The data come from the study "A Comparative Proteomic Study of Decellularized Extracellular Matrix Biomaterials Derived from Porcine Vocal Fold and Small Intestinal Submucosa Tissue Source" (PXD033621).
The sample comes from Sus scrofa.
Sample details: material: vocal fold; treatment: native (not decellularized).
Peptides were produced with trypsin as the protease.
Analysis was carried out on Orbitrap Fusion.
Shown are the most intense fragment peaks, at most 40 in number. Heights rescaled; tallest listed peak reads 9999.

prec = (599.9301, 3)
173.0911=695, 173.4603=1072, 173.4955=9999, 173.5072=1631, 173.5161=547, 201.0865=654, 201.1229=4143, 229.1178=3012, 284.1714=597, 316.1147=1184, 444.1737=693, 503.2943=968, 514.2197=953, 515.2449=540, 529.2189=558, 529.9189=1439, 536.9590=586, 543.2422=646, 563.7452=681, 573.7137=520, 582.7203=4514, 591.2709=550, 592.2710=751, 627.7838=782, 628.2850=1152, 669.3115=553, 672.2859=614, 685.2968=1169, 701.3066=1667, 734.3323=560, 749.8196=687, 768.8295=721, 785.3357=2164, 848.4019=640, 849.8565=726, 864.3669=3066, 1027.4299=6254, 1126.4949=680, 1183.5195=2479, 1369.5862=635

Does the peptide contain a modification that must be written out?
Yes, modified as follows: carboxymethylation on C11.

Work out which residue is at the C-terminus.
Lysine (K).

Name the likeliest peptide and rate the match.
1. VEAEDAGVYYC(cm)QQHK, very high, 99%

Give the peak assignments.
173.0911 internal EA-CO | 201.0865 internal EA | 201.1229 a2 | 229.1178 b2 | 284.1714 y2 | 316.1147 internal AED | 514.2197 y7 2+ | 592.2710 y9 2+ | 627.7838 y10 2+ | 628.2850 y10 2+ isotope | 672.2859 b7 | 685.2968 y11 2+ | 701.3066 y5 | 749.8196 y12 2+ | 785.3357 y13 2+ | 849.8565 y14 2+ | 864.3669 y6 | 1027.4299 y7 | 1126.4949 y8 | 1183.5195 y9 | 1369.5862 y11

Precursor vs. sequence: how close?
Error +0.5 ppm vs. calculated m/z 599.9298.

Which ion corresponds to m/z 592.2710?
At m/z 592.2710: y9 2+, corresponding to the last 9 residues (GVYYCQQHK), charge 2+.

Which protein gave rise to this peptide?
Ig-like domain-containing protein (A0A4X1SL55), residues 126 to 140; number of other genes with the same peptide: 3.